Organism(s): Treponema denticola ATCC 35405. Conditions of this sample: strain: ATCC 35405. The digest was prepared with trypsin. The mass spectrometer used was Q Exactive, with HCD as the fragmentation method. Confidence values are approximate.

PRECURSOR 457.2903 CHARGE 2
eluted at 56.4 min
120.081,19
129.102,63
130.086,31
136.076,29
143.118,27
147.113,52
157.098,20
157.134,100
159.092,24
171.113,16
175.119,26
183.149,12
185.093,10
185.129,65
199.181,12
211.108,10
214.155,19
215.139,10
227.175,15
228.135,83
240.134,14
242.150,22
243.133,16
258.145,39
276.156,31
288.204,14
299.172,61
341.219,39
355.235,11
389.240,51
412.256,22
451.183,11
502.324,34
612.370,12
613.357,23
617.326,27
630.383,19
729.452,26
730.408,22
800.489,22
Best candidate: LAVQILEK
Chance of being right: 99%
Calculated monoisotopic mass: 912.5644 Da; Share of listed intensity explained: 79%; Cleavages seen: 7 of 7; Organism: Treponema denticola; Observed mass: 912.566 Da
Assigned peaks:
  147.11 y1+ +K
  276.16 y2+ +E
  389.24 y3+ +L
  502.32 y4+ +I
  630.38 y5+ +Q
  729.45 y6+ +V
  800.49 y7+ +A
  185.13 b2+ +LA
  412.26 b4+ +VQ
  129.10 y1-H2O+
  130.09 y1-NH3+
  258.15 y2-H2O+
  612.37 y5-H2O+
  613.36 y5-NH3+
  157.13 a2+
  143.12 internal AV-CO
  171.11 internal AV
  199.18 internal IL-CO
  214.16 internal QI-CO
  215.14 internal LE-CO
  227.18 internal IL
  228.14 internal VQ
  242.15 internal QI
  243.13 internal LE
  299.17 internal AVQ
  341.22 internal VQI
  355.24 internal QIL